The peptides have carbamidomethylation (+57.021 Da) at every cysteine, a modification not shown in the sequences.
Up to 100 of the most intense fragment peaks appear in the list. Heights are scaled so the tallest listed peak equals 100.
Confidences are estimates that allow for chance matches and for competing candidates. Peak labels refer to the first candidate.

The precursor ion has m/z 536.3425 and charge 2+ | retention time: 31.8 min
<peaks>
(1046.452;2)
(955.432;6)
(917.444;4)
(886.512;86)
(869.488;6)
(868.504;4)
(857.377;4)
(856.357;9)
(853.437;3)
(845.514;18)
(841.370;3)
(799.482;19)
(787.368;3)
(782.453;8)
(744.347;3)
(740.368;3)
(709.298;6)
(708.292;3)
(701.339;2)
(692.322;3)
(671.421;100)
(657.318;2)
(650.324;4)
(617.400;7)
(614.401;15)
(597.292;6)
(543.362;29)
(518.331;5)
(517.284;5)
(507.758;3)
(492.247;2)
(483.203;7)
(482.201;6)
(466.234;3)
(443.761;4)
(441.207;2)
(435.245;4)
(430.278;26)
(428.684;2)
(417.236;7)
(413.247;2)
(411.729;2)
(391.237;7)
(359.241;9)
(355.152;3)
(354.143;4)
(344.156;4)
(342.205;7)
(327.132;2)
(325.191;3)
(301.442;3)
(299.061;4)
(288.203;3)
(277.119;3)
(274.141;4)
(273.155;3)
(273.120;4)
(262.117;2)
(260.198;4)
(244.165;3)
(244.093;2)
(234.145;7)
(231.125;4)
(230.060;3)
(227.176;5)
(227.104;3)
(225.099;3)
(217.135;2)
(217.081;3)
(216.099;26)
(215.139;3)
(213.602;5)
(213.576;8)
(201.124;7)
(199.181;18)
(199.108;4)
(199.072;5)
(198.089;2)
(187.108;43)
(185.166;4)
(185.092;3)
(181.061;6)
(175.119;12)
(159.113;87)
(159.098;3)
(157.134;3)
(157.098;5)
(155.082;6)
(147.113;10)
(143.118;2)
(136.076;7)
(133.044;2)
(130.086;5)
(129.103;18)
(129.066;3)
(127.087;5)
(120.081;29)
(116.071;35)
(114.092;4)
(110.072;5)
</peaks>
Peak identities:
mz,ion
129.103,y(1)-H2O
130.086,y(1)-NH3
147.113,y(1)
199.181,a(2)
227.176,b(2)
342.205,b(3)
518.331,y(5)
617.400,y(6)
845.514,y(8)
Ranking:
* LLDIVAATKK | very likely
PTMs: none; Molecular formula: C49H90N12O14; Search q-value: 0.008; Protein match: Beta-hexosaminidase (hexb, A0A8M2BJ34); Residues: 374-383; Species: Danio rerio; Order taken from the database: A6-K9

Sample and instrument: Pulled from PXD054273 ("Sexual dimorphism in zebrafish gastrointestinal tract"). The sample material stems from Danio rerio. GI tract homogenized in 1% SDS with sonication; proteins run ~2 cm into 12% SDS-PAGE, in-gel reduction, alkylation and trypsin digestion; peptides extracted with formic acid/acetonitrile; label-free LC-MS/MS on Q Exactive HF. Recorded for this sample: material: gastrointestinal tract. Enzyme: trypsin. Instrument: Q Exactive HF (fragmentation by HCD).